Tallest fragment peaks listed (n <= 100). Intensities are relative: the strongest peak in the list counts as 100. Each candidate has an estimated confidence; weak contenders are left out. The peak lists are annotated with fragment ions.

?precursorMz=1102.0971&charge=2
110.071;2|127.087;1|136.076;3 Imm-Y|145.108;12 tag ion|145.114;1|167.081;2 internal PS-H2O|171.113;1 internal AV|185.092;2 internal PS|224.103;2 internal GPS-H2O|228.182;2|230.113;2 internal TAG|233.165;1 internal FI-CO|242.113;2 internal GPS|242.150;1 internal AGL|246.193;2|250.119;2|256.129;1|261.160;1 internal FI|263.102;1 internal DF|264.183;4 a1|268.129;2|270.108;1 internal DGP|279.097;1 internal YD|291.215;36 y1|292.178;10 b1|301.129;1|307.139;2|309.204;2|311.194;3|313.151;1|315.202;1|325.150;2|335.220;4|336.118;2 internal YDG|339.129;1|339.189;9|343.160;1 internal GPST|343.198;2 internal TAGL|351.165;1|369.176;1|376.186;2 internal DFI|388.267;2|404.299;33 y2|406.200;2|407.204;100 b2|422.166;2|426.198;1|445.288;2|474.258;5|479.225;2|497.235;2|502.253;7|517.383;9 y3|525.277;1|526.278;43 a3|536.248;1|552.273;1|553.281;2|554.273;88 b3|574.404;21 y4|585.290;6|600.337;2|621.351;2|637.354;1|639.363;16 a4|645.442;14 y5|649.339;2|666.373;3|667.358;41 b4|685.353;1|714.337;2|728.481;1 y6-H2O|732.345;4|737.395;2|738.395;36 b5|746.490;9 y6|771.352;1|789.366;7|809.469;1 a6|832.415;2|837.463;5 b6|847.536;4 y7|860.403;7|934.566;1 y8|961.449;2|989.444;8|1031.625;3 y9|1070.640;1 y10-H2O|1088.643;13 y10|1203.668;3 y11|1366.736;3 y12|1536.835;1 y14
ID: [iTRAQ4plex]-FDFIAVYDGPSTTAGLLK[iTRAQ4plex]
ID confidence: very strong, 99%
PTMs: an iTRAQ 4-plex tag on the N-terminus and an iTRAQ 4-plex tag on K18; Elemental formula: C98[13C]6H159N21[15N]2O29; Theoretical neutral mass: 2202.1816 Da; Share of listed intensity explained: 81%; Bond coverage: 17 of 17; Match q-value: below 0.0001; Source protein: CUB and zona pellucida-like domain-containing protein 1 (Cuzd1, P70412); Protein's organism: Mus musculus; Measured neutral mass: 2202.180 Da

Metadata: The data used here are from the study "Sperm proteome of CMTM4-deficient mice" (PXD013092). Species of origin: Mus musculus. Sample conditions: material: sperm; itraq mix: Cmtm4 knockout and wild type. Digestion protease: trypsin. Instrument for these spectra: Q Exactive.